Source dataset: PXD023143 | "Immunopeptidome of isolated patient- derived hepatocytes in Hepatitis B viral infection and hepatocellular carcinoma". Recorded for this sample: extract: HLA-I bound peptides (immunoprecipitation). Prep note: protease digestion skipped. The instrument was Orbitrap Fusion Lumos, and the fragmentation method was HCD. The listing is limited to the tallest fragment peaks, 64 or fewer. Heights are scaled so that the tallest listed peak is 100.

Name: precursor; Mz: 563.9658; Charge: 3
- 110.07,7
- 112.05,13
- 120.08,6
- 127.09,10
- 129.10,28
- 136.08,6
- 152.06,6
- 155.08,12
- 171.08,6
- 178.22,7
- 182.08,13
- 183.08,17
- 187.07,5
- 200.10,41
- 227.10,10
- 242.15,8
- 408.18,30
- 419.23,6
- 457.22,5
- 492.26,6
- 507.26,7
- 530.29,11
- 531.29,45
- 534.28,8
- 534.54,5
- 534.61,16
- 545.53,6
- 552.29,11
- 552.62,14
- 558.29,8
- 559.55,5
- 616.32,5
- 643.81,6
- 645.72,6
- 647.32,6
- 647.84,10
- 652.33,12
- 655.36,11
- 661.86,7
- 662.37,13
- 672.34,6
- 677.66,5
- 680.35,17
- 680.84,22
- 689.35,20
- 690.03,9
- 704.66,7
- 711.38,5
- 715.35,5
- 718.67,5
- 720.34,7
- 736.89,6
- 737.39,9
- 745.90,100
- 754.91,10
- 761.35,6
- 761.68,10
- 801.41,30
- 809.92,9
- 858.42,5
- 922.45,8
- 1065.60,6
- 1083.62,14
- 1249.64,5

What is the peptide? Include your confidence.
AQIQQAKKEKEPEY - 99%

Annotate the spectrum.
136.08: imm(Y)
182.08: y1
183.08: b2-17
200.10: b2
227.10: internal EP
242.15: internal QI
408.18: y3
558.29: p-17^3+
616.32: y10-18^2+
680.35: y11-18^2+
680.84: y11-17^2+
689.35: y11^2+
736.89: y12-18^2+
737.39: y12-17^2+
745.90: y12^2+
754.91: b13^2+
801.41: y13-17^2+
809.92: y13^2+
922.45: y7
1249.64: y10